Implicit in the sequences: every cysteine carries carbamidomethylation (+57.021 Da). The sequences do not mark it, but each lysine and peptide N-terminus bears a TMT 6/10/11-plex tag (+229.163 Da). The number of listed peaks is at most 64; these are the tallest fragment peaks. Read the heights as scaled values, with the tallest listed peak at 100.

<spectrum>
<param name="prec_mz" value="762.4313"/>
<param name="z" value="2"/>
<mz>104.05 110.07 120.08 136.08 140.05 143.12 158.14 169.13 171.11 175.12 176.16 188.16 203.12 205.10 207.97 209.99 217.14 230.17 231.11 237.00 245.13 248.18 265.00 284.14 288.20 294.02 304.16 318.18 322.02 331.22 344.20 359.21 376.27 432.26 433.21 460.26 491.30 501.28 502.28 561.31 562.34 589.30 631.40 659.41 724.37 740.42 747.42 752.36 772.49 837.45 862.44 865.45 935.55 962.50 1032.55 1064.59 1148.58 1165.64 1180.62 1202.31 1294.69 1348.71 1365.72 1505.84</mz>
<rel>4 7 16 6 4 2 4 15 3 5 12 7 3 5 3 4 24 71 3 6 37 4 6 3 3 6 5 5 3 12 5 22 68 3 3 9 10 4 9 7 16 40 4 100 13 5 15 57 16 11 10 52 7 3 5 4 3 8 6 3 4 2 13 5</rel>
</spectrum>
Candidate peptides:
1. ETEYLPWK | firm
Modifications: only the fixed ones
Mass error: +2.8 ppm
Matched intensity: 62%
Cleavages seen: 7 of 7
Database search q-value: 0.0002
Neutral mass: 1522.848 Da
Residues the ladder does not order: none
Fragment matches:
- 136.08: Y immonium
- 230.17: whole tag
- 284.14: internal-PW
- 331.22: a1
- 359.21: b1
- 376.27: y1
- 432.26: a2
- 460.26: b2
- 561.31: a3
- 589.30: b3
- 659.41: y3
- 724.37: a4
- 752.36: b4
- 772.49: y4
- 837.45: a5
- 865.45: b5
- 935.55: y5
- 962.50: b6
- 1064.59: y6
- 1148.58: b7
- 1165.64: y7

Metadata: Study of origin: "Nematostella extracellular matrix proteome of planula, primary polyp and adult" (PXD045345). Sample from Nematostella vectensis. The proteins had been digested by trypsin. Instrument = Q Exactive.